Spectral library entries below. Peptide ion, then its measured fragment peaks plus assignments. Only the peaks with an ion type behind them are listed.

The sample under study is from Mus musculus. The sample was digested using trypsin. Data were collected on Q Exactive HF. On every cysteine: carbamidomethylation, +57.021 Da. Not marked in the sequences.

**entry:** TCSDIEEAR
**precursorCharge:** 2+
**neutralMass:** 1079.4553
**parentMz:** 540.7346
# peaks
84.045 (6) [immonium E-H2O]
86.096 (10) [immonium L/I]
175.118 (25) [y1]
234.090 (8) [a2]
246.156 (39) [y2]
262.085 (24) [b2]
375.198 (9) [y3]
504.242 (51) [y4]
617.326 (64) [y5]
732.354 (13) [y6]
819.387 (100) [y7]
Conf.: 99%